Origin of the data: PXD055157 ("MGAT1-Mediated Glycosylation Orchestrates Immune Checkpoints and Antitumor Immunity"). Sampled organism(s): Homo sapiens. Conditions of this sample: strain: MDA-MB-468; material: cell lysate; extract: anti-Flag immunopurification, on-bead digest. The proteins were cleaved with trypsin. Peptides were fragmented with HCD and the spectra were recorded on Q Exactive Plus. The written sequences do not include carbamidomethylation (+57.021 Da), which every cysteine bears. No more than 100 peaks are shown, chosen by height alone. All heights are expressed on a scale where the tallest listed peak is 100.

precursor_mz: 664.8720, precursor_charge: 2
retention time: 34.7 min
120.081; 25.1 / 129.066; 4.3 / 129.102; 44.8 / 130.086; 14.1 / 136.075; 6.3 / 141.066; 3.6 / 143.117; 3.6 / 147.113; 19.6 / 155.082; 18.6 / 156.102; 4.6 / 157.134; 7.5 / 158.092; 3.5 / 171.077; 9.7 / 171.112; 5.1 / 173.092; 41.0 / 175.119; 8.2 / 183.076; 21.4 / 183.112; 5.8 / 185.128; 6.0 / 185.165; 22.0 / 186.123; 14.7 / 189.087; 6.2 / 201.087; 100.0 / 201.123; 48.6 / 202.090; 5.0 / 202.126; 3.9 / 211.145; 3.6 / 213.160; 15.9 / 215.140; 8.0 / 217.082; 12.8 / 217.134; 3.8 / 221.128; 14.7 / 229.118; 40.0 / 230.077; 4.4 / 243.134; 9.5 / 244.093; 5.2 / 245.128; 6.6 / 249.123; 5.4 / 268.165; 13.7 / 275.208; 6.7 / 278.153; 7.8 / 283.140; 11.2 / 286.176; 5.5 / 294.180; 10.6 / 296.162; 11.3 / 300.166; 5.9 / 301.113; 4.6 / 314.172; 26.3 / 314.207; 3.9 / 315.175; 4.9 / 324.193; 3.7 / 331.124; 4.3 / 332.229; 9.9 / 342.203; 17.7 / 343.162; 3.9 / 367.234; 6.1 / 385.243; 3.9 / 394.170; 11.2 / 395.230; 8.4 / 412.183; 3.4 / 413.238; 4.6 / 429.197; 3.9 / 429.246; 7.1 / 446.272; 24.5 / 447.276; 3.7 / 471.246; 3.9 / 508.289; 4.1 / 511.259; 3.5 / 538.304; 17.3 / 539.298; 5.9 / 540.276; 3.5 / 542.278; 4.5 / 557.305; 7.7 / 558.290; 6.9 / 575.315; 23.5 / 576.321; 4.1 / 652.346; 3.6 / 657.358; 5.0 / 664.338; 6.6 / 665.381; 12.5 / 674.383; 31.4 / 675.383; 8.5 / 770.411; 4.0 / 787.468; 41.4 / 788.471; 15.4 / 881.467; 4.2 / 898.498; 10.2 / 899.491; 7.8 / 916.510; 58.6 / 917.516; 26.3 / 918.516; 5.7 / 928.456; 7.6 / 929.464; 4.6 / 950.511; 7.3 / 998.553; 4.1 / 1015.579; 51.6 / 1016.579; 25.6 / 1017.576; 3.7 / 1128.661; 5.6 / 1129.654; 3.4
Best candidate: EAIVELVENGKK
ID confidence: 0.90
Close rivals: none
Modified residues: none; Molecular formula: C58H101N15O20; Intensity explained: 74%; Bond coverage: 10 of 11; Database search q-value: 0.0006; Protein: Myosin-9 (MYH9, P35579); Position in protein: 53-64
Fragment ions: 147.113 [y1] | 275.208 [y2] | 332.229 [y3] | 446.272 [y4] | 575.315 [y5] | 674.383 [y6] | 787.468 [y7] | 916.510 [y8] | 1015.579 [y9] | 508.289 [y9(2+)] | 1128.661 [y10] | 201.087 [b2] | 314.172 [b3] | 413.238 [b4] | 542.278 [b5] | 129.102 [y1-H2O] | 130.086 [y1-NH3] | 429.246 [y4-NH3] | 557.305 [y5-H2O] | 558.290 [y5-NH3] | 657.358 [y6-NH3] | 898.498 [y8-H2O] | 998.553 [y9-NH3] | 183.076 [b2-H2O] | 296.162 [b3-H2O] | 395.230 [b4-H2O] | 173.092 [a2] | 286.176 [a3] | 385.243 [a4] | 157.134 [int(AI-CO)] | 185.128 [int(AI)] | 185.165 [int(IV-CO)] | 186.123 [int(GK)] | 201.123 [int(VE-CO)] | 213.160 [int(IV)] | 215.140 [int(EL-CO)] | 229.118 [int(VE)] | 243.134 [int(EL)] | 244.093 [int(EN)] | 300.166 [int(NGK)] | 301.113 [int(ENG)] | 324.193 [int(IVE-H2O)] | 342.203 [int(IVE)] | 343.162 [int(VEN)] | 471.246 [int(ELVE)] | 202.090 [b2 iso1] | 202.126 [int(VE-CO) iso1] | 315.175 [b3 iso1] | 447.276 [y4 iso1] | 576.321 [y5 iso1] | 675.383 [y6 iso1] | 788.471 [y7 iso1] | 917.516 [y8 iso1] | 918.516 [y8 iso2] | 1016.579 [y9 iso1] | 1017.576 [y9 iso2] | 1129.654 [y10 iso1]